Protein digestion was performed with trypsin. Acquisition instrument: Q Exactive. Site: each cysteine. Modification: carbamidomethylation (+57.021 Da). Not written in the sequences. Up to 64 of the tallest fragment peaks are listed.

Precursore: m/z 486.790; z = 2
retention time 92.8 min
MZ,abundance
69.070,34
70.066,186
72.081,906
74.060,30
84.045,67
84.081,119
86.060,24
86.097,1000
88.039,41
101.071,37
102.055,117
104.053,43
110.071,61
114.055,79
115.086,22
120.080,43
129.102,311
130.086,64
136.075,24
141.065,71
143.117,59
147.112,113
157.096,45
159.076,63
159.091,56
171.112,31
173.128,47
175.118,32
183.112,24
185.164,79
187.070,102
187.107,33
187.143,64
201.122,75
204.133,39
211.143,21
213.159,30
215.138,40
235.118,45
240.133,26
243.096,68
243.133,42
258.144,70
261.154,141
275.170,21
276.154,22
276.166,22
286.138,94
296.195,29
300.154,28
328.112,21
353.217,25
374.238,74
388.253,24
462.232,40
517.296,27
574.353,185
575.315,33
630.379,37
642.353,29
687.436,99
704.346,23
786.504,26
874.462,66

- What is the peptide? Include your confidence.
  1) ADVISLIGGK (prob. 99%)

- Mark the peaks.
    72.081 V immonium
  84.081 K-NH3 immonium
  86.097 L/I immonium
  88.039 D immonium
  129.102 y1-H2O
  130.086 y1-NH3
  143.117 internal IG-CO
  147.112 y1
  159.076 a2
  171.112 internal IG
  173.128 internal IS-CO
  183.112 internal IS-H2O
  185.164 internal VI-CO
  187.070 b2
  187.107 y2-NH3
  201.122 internal IS
  204.133 y2
  213.159 internal VI
  258.144 a3
  261.154 y3
  286.138 b3
  374.238 y4
  574.353 y6
  687.436 y7
  786.504 y8